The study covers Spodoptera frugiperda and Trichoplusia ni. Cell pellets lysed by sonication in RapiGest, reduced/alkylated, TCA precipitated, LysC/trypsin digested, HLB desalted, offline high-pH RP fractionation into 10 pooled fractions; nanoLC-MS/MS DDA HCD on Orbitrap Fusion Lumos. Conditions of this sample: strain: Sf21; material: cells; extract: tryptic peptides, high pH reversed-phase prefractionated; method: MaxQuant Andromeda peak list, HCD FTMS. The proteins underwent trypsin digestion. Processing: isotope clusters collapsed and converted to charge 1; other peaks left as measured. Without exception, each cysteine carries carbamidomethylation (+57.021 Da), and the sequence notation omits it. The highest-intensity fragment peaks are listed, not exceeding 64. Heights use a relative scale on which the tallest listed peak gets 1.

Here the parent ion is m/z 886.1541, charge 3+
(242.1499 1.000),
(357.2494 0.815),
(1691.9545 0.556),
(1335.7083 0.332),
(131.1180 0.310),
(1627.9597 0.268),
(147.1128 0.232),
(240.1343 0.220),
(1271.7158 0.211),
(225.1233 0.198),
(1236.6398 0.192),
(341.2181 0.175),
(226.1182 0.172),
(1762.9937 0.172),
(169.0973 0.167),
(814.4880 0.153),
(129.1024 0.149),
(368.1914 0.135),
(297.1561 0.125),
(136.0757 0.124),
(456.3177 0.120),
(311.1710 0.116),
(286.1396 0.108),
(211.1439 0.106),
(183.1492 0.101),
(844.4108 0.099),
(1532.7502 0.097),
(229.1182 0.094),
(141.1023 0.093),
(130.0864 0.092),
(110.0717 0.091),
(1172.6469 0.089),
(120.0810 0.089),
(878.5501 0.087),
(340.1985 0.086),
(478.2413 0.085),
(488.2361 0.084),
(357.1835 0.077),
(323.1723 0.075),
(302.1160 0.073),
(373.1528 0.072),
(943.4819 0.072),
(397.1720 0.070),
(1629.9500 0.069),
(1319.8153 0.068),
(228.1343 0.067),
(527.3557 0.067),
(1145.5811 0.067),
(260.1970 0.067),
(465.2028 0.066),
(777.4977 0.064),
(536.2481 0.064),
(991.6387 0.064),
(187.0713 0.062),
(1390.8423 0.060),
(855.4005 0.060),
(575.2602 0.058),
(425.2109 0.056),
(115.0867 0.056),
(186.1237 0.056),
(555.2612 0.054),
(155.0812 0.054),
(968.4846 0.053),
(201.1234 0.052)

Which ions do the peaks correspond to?
- y1 +K, 147.1128
- y2 +L, 260.1970
- y3 +P, 357.2494
- y4 +V, 456.3177
- y5 +A, 527.3557
- y7 +HL, 777.4977
- y8 +T, 878.5501
- y9 +L, 991.6387
- y12 +SLQ, 1319.8153
- y13 +A, 1390.8423
- y16 +PGM[+15.9949], 1691.9545
- y17 +A, 1762.9937
- b2 +LQ, 242.1499
- b3 +V, 341.2181
- y1-H2O, 129.1024
- y1-NH3, 130.0864
- y16-CH4SO, 1627.9597
- b2-NH3, 225.1233
- internal-PA-CO, 141.1023
- internal-GP, 155.0812
- internal-PA, 169.0973
- internal-PL-CO, 183.1492
- internal-EG, 187.0713
- internal-SL, 201.1234
- internal-PL, 211.1439
- internal-AGP, 226.1182
- internal-QV, 228.1343
- internal-VE, 229.1182
- internal-PAA, 240.1343
- internal-VEG, 286.1396
- internal-AGPA, 297.1561
- internal-PGM[+15.9949], 302.1160
- internal-PAAA, 311.1710
- internal-APGM[+15.9949], 373.1528
- imm H, 110.0717

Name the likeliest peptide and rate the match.
LQVEGAGPAAAPGM[+15.9949]ASLQLTHLAVPLK
Certainty: 0.98

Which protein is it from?
Anillin isoform X1 (LOC118277085, A0A9R0EQY1, Spodoptera frugiperda), residues 1009 to 1035 (not unique: other genes encoding it, 1).

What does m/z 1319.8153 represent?
The ion observed at m/z 1319.8153 is y12. It represents the last 12 residues (SLQLTHLAVPLK), charge 1+.